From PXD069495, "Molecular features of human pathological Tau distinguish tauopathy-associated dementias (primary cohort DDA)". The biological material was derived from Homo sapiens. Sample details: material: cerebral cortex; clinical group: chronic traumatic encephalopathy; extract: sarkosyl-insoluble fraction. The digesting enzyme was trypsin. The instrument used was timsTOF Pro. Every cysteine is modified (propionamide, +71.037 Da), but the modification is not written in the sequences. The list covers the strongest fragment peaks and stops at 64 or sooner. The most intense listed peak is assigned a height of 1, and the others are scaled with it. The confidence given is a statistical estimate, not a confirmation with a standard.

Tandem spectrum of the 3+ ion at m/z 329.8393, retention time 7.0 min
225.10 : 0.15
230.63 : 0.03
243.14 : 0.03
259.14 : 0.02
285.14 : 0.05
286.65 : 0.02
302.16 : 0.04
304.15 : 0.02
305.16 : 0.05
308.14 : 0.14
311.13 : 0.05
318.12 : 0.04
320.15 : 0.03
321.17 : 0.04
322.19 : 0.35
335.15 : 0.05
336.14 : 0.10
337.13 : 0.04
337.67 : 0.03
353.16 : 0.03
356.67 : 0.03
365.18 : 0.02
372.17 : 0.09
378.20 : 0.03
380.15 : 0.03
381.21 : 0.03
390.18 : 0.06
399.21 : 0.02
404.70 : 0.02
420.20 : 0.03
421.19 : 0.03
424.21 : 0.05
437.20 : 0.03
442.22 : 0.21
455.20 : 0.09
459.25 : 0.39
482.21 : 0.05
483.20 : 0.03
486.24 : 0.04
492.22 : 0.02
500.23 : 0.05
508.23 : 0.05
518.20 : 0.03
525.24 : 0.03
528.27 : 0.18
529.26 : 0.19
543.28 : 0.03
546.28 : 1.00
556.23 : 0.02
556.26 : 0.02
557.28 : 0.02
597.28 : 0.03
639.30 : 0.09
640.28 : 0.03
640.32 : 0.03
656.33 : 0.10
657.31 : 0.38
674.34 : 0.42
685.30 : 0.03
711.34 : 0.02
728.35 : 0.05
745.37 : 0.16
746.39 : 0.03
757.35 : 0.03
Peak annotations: y2 at 322.19, y3 at 459.25, y4 at 546.28, y5 at 674.34, y5++ at 337.67, y6 at 745.37, b2 at 243.14, b5 at 529.26, y2-NH3 at 305.16, y3-NH3 at 442.22, y4-H2O at 528.27, y5-H2O at 656.33, y5-NH3 at 657.31, y6-NH3 at 728.35, internal SH at 225.10, internal QSHF at 500.23
Assignment: LEAQSHFR (high, 99%)
Share of listed intensity explained: 66%
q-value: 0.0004
Precursor neutral mass: 986.496 Da
Residues the ladder does not order: L1-E2, F7-R8